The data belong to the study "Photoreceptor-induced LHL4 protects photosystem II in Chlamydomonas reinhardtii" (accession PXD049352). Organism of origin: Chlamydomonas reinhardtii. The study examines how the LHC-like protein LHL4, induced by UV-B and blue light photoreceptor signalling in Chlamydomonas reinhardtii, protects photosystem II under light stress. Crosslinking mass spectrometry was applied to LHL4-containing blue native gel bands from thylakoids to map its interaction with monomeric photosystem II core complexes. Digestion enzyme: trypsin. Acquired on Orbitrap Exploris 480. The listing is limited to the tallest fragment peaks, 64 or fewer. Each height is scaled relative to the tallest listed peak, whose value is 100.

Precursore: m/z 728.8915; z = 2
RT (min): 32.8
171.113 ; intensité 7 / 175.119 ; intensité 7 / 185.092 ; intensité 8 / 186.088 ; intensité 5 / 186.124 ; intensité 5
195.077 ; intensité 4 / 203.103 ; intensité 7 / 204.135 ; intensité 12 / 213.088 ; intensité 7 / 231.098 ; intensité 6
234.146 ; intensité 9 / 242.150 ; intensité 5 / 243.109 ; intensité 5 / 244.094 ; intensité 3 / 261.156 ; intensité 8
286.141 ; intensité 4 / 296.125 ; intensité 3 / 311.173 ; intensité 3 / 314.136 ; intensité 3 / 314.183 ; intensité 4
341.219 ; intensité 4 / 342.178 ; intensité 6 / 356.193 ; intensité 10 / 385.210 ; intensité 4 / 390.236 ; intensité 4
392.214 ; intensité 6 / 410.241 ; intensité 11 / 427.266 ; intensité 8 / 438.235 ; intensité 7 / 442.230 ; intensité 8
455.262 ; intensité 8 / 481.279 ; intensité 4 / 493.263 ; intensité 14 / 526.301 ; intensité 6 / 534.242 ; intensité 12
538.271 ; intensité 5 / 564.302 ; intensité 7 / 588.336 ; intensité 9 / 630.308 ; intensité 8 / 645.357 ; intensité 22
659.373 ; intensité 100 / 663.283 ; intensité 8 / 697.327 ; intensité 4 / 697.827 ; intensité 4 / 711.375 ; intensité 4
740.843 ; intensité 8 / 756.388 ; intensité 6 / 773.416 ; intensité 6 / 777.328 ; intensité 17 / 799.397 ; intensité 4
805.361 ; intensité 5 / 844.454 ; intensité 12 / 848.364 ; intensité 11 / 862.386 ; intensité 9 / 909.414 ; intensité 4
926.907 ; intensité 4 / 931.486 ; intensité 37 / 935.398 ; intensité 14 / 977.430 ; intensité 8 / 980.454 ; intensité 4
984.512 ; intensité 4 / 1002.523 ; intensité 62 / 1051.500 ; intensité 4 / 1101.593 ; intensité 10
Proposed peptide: LGANVASAQGP[Oxidation]TGLGK
Confidence: 0.50
Precursor neutral mass: 1455.768 Da
Annotated peaks: 1002.523 [y11], 931.486 [y10], 645.357 [y7], 844.454 [y9], 204.135 [y2], 356.193 [b4], 1101.593 [y12], 588.336 [y6], 442.230 [P[Oxidation]TGLG internal], 455.262 [b5], 427.266 [a5], 171.113 [b2], 438.235 [b5-17], 773.416 [y8], 342.178 [GANV internal], 756.388 [y8-17], 526.301 [b6], 186.124 [y2-18], 243.109 [GAN internal], 242.150 [b3], 984.512 [y11-18], 385.210 [P[Oxidation]TGL internal]